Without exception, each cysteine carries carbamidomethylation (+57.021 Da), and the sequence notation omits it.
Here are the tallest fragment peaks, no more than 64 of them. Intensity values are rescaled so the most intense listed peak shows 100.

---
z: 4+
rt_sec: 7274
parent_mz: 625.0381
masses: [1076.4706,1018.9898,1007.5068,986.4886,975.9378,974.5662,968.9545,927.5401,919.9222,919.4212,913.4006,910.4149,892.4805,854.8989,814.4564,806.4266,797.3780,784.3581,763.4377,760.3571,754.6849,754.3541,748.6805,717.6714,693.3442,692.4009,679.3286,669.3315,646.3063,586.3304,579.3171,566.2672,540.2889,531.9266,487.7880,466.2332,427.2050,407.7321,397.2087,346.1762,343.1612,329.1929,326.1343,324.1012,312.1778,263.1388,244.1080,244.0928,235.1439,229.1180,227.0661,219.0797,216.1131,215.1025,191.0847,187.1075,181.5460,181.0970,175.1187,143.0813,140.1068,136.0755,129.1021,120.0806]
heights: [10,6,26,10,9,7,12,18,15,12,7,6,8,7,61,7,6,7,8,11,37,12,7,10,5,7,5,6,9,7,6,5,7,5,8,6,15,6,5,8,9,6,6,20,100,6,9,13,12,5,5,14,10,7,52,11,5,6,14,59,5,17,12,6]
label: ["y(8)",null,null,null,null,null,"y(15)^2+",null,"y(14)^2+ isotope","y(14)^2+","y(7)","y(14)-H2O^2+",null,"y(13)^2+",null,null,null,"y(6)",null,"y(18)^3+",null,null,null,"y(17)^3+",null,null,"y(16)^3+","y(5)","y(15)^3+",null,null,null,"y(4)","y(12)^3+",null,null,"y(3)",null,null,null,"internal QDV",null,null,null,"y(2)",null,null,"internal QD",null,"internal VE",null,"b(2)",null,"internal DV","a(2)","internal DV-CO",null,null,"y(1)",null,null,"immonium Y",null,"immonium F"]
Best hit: SMQDVVEDFKNKYEDEIN[+0.9840]HR [0.99]
Modified residues: deamidation on N18; Calculated mass: 2496.1227 Da; Error: +0.2 ppm; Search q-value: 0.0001; Protein: Keratin, type II cytoskeletal 7 (KRT7, P08729); Measured neutral mass: 2496.123 Da; Residues whose order the peaks leave open: S1-M2, F9-K12

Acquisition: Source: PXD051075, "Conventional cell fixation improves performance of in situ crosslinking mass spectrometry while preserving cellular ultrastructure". Species listed for the study: Escherichia coli and Homo sapiens. Experimental condition: strain: A549; material: cells; treatment: 4% formaldehyde fixation; dose: 1 mM labeling reagent; time: 30 min labeling; medium: Ham's F-12K with 10% FBS. Proteolysis: trypsin. For these measurements the instrument was Orbitrap Eclipse and fragmentation was done by HCD.